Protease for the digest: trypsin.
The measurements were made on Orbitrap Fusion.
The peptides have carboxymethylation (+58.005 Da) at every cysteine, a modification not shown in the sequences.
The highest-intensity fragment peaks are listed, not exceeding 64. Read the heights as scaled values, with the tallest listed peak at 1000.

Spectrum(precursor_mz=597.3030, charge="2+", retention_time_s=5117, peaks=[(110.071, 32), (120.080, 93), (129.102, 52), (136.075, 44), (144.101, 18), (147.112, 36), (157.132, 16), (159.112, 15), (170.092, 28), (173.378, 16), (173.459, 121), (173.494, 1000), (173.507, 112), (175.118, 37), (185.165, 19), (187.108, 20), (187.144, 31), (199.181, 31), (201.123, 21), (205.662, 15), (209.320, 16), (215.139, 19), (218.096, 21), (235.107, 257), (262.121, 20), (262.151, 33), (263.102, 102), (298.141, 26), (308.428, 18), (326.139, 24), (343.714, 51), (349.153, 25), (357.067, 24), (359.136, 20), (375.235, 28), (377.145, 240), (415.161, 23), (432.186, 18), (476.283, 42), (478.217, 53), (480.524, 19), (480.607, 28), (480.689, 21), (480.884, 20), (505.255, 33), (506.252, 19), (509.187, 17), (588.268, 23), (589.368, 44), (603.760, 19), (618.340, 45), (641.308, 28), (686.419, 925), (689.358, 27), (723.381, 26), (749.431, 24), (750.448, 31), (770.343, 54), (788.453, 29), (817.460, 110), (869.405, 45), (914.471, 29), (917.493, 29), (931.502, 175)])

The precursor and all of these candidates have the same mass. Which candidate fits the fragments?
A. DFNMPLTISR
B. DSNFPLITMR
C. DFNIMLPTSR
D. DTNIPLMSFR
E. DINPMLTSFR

Which one? A, DFNMPLTISR. Per candidate, the matched b and y ions number 11 for A, 1 for B, 6 for C, 1 for D and 1 for E.

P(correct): 99%
Matched peaks: 120.08 [immonium F], 175.12 [y1], 187.14 [int. LT-CO], 201.12 [int. IS], 215.14 [int. LT], 235.11 [a2], 262.12 [int. FN], 262.15 [y2], 263.10 [b2], 343.71 [y6(2+)], 349.15 [a3], 359.14 [b3-H2O], 375.24 [y3], 377.15 [b3], 476.28 [y4], 589.37 [y5], 686.42 [y6], 817.46 [y7], 914.47 [y8-NH3], 931.50 [y8]